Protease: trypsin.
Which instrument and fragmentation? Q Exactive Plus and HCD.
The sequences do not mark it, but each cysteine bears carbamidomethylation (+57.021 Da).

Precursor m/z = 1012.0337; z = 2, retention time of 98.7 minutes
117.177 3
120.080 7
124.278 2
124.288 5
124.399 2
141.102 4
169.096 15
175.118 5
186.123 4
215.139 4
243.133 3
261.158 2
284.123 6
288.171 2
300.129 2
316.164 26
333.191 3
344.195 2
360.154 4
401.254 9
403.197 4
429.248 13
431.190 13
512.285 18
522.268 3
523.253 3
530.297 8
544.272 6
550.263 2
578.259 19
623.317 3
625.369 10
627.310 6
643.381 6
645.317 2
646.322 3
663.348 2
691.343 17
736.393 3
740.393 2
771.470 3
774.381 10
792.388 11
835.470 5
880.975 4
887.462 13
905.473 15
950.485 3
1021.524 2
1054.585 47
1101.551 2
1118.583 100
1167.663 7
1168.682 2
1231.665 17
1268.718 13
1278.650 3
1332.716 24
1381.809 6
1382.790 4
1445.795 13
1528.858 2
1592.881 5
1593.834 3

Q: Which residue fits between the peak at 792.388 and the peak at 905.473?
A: For a gap of 113.085, the match is leucine or isoleucine (L/I), with residue mass 113.084.

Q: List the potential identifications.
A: FDPAFLTLPADVLTTVM(ox)R [0.99]

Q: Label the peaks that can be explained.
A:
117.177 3 unknown
120.080 7 imm(F)
124.278 2 unknown
124.288 5 unknown
124.399 2 unknown
141.102 4 int. PA-CO
169.096 15 int. PA
175.118 5 y_1+
186.123 4 unknown
215.139 4 int. LT
243.133 3 unknown
261.158 2 int. FL
284.123 6 int. DPA
288.171 2 unknown
300.129 2 unknown
316.164 26 int. PAF
333.191 3 unknown
344.195 2 unknown
360.154 4 b_3+
401.254 9 unknown
403.197 4 a_4+
429.248 13 int. PAFL
431.190 13 b_4+
512.285 18 unknown
522.268 3 y_4+
523.253 3 unknown
530.297 8 int. PAFLT
544.272 6 unknown
550.263 2 a_5+
578.259 19 b_5+
623.317 3 y_5+
625.369 10 unknown
627.310 6 unknown
643.381 6 int. PAFLTL
645.317 2 unknown
646.322 3 unknown
663.348 2 a_6+
691.343 17 b_6+
736.393 3 y_6+
740.393 2 unknown
771.470 3 y_7-CH4SO+
774.381 10 b_7-H2O+
792.388 11 b_7+
835.470 5 y_7+
880.975 4 y_16++
887.462 13 b_8-H2O+
905.473 15 b_8+
950.485 3 y_8+
1021.524 2 y_9+
1054.585 47 y_10-CH4SO+
1101.551 2 y_10-NH3+
1118.583 100 y_10+
1167.663 7 y_11-CH4SO+
1168.682 2 unknown
1231.665 17 y_11+
1268.718 13 y_12-CH4SO+
1278.650 3 unknown
1332.716 24 y_12+
1381.809 6 unknown
1382.790 4 unknown
1445.795 13 y_13+
1528.858 2 y_14-CH4SO+
1592.881 5 unknown
1593.834 3 unknown

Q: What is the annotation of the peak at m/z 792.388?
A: Ion b_7+ is the peak at m/z 792.388: the first 7 residues (FDPAFLT), charge 1+.

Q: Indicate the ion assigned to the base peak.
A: The annotation at m/z 1118.583 is y_10+, which stands for the last 10 residues (PADVLTTVMR), charge 1+.

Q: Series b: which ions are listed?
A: b3, b4, b5, b6, b7 and b8.

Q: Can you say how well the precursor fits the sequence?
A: The mass error is +1.6 ppm, as the calculated m/z is 1012.0321.